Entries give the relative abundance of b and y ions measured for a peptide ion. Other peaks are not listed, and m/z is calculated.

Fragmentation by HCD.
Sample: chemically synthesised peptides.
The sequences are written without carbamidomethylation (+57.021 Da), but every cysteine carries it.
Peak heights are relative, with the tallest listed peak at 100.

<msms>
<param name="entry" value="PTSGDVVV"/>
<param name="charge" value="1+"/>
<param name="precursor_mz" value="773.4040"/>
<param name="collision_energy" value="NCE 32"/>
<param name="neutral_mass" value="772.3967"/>
<MZ>199.1077 217.1547 286.1397 343.1612 458.1881 557.2566 656.3250</MZ>
<i>16.0 3.0 6.0 5.0 100.0 62.0 30.0</i>
<ann>"b2" "y2" "b3" "b4" "b5" "b6" "b7"</ann>
</msms>

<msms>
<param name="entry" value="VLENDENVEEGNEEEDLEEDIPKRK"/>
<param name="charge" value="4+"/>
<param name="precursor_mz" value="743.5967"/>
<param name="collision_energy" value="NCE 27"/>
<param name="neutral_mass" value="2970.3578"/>
<MZ>147.1128 213.1598 264.6844 303.2139 321.2265 342.2024 443.2613 456.2453 507.7826 528.3616 564.3246 571.2722 581.9514 621.8381 641.4457 643.9727 686.3594 686.9869 700.3148 720.0097 750.8807 814.3577 815.4020 872.4234 877.3948 900.9341 913.4261 920.4091 965.4554 1014.5579 1029.9767 1042.4688 1079.5110 1127.6418 1136.5323 1171.5114 1228.5328 1242.6688</MZ>
<i>1.0 26.0 2.0 3.0 3.0 7.0 2.0 5.0 7.0 31.0 10.0 14.0 3.0 23.0 22.0 2.0 42.0 4.0 14.0 2.0 67.0 63.0 53.0 31.0 3.0 100.0 38.0 2.0 80.0 4.0 61.0 13.0 6.0 6.0 4.0 2.0 1.0 2.0</i>
<ann>"y1" "b2" "y4++" "y2" "y5++" "b3" "y7++" "b4" "y8++" "y4" "y9++" "b5" "y14+++" "y10++" "y5" "y16+++" "y11++" "y17+++" "b6" "y18+++" "y12++" "b7" "y13++" "y14++" "y22+++" "y15++" "b8" "y23+++" "y16++" "y8" "y17++" "b9" "y18++" "y9" "y19++" "b10" "b11" "y10"</ann>
</msms>

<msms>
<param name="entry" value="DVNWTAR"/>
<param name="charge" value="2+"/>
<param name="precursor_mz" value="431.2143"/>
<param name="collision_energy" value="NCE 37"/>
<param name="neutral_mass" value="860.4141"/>
<MZ>175.1190 215.1026 246.1561 329.1456 347.2037 533.2831 647.3260</MZ>
<i>49.0 22.0 18.0 2.0 46.0 48.0 100.0</i>
<ann>"y1" "b2" "y2" "b3" "y3" "y4" "y5"</ann>
</msms>

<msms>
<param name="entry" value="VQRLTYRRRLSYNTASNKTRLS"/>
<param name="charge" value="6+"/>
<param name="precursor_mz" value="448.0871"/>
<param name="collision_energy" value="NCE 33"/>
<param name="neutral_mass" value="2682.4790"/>
<MZ>106.0499 219.1339 228.1343 302.6925 359.7140 375.2350 384.2354 403.2299 438.7485 459.2694 476.2827 477.2881 489.2724 531.6426 537.3199 546.2938 569.6569 589.6589 603.3395 604.3777 627.0185 656.0292 718.4206 805.4526</MZ>
<i>22.0 3.0 2.0 5.0 6.0 23.0 2.0 16.0 12.0 9.0 100.0 24.0 3.0 11.0 6.0 3.0 33.0 4.0 10.0 14.0 10.0 4.0 6.0 4.0</i>
<ann>"y1" "y2" "b2" "y5++" "y6++" "y3" "b3" "y7++" "y8++" "b7++" "y4" "b11+++" "y9++" "b12+++" "b8++" "y10++" "b13+++" "y15+++" "b14+++" "y5" "b15+++" "b16+++" "y6" "y7"</ann>
</msms>

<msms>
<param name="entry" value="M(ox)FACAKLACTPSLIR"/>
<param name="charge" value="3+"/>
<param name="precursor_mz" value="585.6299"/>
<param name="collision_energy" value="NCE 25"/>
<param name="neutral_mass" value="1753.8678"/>
<MZ>175.1190 288.2030 293.1896 295.1111 343.7134 363.1591 366.1482 401.2871 419.7011 423.7287 455.2197 488.3191 515.7893 526.1788 535.2350 579.8368 585.3719 585.7589 597.2159 615.3553 686.4196 695.3707 725.3109 730.8892 804.4235 838.3950 846.4502 909.4321 917.4873 1030.5714 1069.4628 1170.5104</MZ>
<i>3.0 2.0 24.0 25.0 5.0 1.0 16.0 2.0 3.0 5.0 7.0 5.0 1.0 3.0 7.0 7.0 100.0 10.0 4.0 12.0 17.0 46.0 2.0 98.0 19.0 2.0 15.0 4.0 9.0 5.0 2.0 3.0</i>
<ann>"y1" "y2" "y5++" "b2" "y6++" "b6++" "b3" "y3" "b7++" "y7++" "b8++" "y4" "y9++" "b4" "b9++" "y10++" "y5" "b10++" "b5" "y11++" "y6" "y12++" "b6" "y13++" "y14++" "b7" "y7" "b8" "y8" "y9" "b9" "b10"</ann>
</msms>